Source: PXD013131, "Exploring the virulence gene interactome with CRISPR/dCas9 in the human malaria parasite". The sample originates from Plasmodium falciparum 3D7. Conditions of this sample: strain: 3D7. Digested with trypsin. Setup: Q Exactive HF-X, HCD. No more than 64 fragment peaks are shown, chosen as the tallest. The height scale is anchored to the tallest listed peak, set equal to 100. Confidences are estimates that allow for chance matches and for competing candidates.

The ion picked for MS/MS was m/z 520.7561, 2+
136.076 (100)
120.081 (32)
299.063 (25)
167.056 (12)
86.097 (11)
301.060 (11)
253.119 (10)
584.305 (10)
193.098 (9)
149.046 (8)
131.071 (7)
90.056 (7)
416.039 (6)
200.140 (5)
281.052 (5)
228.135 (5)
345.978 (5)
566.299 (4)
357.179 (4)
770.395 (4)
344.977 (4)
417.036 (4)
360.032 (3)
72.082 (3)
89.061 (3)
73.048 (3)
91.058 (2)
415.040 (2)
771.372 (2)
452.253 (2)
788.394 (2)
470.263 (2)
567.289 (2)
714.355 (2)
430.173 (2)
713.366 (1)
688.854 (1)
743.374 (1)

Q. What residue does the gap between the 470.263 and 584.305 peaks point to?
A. The gap is 114.042, which matches asparagine (N), residue mass 114.043.

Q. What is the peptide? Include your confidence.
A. QVLENFGYA
Assignment confidence: secure, 99%

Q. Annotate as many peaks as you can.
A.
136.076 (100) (imm(Y))
120.081 (32) (imm(F))
299.063 (25) (unassigned)
167.056 (12) (unassigned)
86.097 (11) (imm(L/I))
301.060 (11) (unassigned)
253.119 (10) (y2)
584.305 (10) (b5)
193.098 (9) (unassigned)
149.046 (8) (unassigned)
131.071 (7) (unassigned)
90.056 (7) (y1)
416.039 (6) (unassigned)
200.140 (5) (a2)
281.052 (5) (unassigned)
228.135 (5) (b2)
345.978 (5) (unassigned)
566.299 (4) (b5-H2O)
357.179 (4) (internal LEN)
770.395 (4) (unassigned)
344.977 (4) (unassigned)
417.036 (4) (unassigned)
360.032 (3) (unassigned)
72.082 (3) (imm(V))
89.061 (3) (unassigned)
73.048 (3) (unassigned)
91.058 (2) (unassigned)
415.040 (2) (unassigned)
771.372 (2) (b7-NH3)
452.253 (2) (b4-H2O)
788.394 (2) (b7)
470.263 (2) (b4)
567.289 (2) (unassigned)
714.355 (2) (b6-NH3)
430.173 (2) (unassigned)
713.366 (1) (b6-H2O)
688.854 (1) (unassigned)
743.374 (1) (unassigned)

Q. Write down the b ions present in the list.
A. b2, b4, b5 and b7.

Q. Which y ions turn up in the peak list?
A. y1 and y2.

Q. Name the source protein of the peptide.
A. 60S ribosomal protein L13, putative (PF3D7_1004000, Q8IJZ7), residues 194 to 202.

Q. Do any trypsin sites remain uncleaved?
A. No, none.